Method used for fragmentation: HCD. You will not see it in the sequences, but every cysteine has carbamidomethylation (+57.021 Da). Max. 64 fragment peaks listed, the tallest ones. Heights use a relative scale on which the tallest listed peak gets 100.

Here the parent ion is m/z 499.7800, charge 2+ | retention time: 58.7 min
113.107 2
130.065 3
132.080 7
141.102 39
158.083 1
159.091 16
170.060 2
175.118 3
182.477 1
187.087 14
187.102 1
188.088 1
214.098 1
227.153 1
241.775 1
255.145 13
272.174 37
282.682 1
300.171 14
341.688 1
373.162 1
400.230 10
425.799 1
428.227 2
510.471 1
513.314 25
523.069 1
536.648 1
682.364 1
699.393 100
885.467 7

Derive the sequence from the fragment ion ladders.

Precursor record: m/z 499.7800 | charge 2+ | neutral mass 997.545 Da.

y fragments, read from the C-terminus, starting with one water and one proton (19.018):
y1 175.118: +156.100 = R
y2 272.174: +97.056 = P
y3 400.230: +128.056 = Q
y4 513.314: +113.084 = L/I
y5 699.393: +186.079 = W
y6 885.467: +186.074 = W
The last y ion falls 113.09 short of MH+, which corresponds to L/I

For the matched peptide, LWWLQPR, the calculated mass is 997.550 Da. Telling L from I takes more than these masses.

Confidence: 99%
Peak labels:
  175.118 y1
  272.174 y2
  400.230 y3
  513.314 y4
  699.393 y5
  885.467 y6
  300.171 b2
  255.145 y2-NH3
  682.364 y5-NH3
  341.688 y5-NH3^2
  428.227 int(WLQ)
  159.091 imm(W)